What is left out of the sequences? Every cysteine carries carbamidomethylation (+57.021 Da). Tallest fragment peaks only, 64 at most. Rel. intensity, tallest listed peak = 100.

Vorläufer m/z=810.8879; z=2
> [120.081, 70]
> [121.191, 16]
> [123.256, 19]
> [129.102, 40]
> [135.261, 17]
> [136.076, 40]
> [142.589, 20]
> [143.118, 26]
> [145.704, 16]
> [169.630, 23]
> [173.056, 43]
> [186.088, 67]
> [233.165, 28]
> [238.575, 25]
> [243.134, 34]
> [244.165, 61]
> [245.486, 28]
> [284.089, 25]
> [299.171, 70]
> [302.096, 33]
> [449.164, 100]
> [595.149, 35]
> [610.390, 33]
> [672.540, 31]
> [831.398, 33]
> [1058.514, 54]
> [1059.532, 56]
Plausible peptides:
#1 GEDFIEVEPKRGMN	0.90
Elemental formula: C69H109N19O24S; Calculated mass: 1619.7614 Da; Precursor error: -0.1 ppm; Bond coverage: 4 of 13; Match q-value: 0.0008
Peak labels: imm(F) = 120.08, b3-H2O = 284.09, b3 = 302.10, b4 = 449.16, y7 = 831.40, y9 = 1059.53

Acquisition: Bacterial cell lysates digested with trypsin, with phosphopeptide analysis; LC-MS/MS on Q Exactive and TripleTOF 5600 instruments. Experimental condition: organism: Helicobacter pylori. Cleaved with trypsin.